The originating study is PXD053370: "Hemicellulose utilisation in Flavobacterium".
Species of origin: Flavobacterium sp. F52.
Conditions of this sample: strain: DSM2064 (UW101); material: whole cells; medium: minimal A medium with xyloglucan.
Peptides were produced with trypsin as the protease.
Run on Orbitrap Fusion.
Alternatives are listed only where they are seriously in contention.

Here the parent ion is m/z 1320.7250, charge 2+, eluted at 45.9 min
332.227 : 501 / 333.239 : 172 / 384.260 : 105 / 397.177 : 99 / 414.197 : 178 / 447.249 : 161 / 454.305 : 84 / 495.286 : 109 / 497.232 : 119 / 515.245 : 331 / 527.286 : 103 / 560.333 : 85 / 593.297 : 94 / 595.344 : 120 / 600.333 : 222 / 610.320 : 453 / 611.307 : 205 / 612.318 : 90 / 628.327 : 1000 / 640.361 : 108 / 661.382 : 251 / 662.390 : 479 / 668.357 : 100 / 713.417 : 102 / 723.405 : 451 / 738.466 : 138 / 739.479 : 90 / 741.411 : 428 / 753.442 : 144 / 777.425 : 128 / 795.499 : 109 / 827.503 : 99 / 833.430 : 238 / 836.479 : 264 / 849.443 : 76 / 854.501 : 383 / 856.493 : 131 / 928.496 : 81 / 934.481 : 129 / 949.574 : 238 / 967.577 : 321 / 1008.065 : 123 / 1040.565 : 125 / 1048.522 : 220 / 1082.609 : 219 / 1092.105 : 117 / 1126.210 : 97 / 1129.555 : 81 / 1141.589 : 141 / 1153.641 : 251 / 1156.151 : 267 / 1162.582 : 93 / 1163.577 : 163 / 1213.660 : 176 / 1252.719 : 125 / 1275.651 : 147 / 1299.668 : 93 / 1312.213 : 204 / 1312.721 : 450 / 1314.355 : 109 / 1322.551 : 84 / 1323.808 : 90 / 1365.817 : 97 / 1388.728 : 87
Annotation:
332.227  y3
447.249  y4
560.333  y5
661.382  y6
833.430  y8
934.481  y9
1048.522  y10
1162.582  y11
1275.651  y12
1388.728  y13
1092.105  y21²⁺
1156.151  y22²⁺
1213.660  y23²⁺
515.245  b5
628.327  b6
741.411  b7
854.501  b8
967.577  b9
1082.609  b10
1153.641  b11
1252.719  b12
1365.817  b13
497.232  b5-H2O
610.320  b6-H2O
611.307  b6-NH3
723.405  b7-H2O
836.479  b8-H2O
949.574  b9-H2O
600.333  a6
713.417  a7
1312.213  precursor-NH3²⁺
414.197  internal-LDQG
1312.721  precursor-NH3²⁺ iso1
Proposed peptide: TLDQGLILLDAVILNNTGDTIDGKK, near certain, 99%
Modified residues: none; Monoisotopic mass: 2639.4382 Da; Precursor mass error: -1.0 ppm; Share of listed intensity explained: 69%; Backbone bonds with an ion: 20 of 24; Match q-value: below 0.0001; Neutral mass: 2639.435 Da